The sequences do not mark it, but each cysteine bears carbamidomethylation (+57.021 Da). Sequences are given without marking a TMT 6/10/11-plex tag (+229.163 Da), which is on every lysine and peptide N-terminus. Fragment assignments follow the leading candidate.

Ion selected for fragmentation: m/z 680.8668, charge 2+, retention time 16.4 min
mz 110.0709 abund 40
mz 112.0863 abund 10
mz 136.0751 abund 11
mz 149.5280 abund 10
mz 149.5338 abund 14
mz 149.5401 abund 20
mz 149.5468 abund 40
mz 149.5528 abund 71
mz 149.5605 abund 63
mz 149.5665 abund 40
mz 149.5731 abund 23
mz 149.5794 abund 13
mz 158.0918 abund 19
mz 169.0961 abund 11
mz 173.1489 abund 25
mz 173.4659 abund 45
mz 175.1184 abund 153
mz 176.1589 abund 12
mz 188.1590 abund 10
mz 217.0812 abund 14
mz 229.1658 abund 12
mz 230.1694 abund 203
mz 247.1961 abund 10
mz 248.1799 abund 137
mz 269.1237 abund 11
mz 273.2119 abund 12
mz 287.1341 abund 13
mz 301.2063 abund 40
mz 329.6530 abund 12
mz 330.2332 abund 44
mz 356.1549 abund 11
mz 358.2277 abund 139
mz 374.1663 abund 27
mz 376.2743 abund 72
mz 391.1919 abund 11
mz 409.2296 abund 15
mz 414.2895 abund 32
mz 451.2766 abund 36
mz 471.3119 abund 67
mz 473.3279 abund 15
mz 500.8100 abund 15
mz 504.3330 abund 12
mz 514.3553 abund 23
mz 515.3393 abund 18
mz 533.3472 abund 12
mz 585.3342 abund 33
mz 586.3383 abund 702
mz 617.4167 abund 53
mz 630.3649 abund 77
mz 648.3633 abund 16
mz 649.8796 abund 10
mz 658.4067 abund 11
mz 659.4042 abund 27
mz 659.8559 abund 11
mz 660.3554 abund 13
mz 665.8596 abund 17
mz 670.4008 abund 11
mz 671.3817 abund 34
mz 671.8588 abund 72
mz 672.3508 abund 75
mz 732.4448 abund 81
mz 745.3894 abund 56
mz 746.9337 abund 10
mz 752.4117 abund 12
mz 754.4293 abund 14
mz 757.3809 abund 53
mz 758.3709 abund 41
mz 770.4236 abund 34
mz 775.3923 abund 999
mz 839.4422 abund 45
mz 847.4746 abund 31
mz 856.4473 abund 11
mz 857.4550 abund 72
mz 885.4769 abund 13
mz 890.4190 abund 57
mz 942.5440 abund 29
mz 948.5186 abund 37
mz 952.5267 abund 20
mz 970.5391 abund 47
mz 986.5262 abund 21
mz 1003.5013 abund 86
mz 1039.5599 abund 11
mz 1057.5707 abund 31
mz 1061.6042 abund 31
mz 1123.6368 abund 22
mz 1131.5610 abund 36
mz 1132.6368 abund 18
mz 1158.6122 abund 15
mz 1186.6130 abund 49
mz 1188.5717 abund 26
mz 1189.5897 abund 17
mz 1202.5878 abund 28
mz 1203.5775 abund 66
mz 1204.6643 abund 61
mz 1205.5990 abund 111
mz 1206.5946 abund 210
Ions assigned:
175.1184 y_1
391.1919 y_3
775.3923 y_7
890.4190 y_8
1003.5013 y_9
358.2277 b_1
471.3119 b_2
586.3383 b_3
770.4236 b_5
857.4550 b_6
970.5391 b_7
1057.5707 b_8
1186.6130 b_9
158.0918 y_1-NH3
287.1341 y_2-NH3
374.1663 y_3-NH3
757.3809 y_7-H2O
758.3709 y_7-NH3
752.4117 b_5-H2O
839.4422 b_6-H2O
952.5267 b_7-H2O
1039.5599 b_8-H2O
330.2332 a_1
942.5440 a_7
1158.6122 a_9
671.8588 precursor-H2O++
672.3508 precursor-NH3++
217.0812 internal SE
112.0863 imm(R-NH3)
230.1694 tag ion
Best match: QLDPSSLSER
Estimated probability: 99%
Elemental formula: C54[13C]4H98N15[15N]O21
Monoisotopic mass: 1359.7197 Da
Precursor mass error: -0.5 ppm
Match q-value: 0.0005
Source protein: Putative glycerol transporter protein (CTHT_0060740, G0SF43)
Protein positions: 874-883
Taxon: Chaetomium thermophilum
Residues whose order the peaks leave open: P4-S5

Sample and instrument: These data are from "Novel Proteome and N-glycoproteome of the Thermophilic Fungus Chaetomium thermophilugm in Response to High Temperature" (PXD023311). Species of origin: Thermochaetoides thermophila. The sample: strain: CGMCC 3.17990; material: mycelium; medium: CCM medium; time: 3 days growth; temperature: 30, 50 and 55 °C mixed in one TMT set; fraction: 11. Peptides were generated by digestion with trypsin. The measurements used Q Exactive Plus as the mass spectrometer and HCD for fragmentation.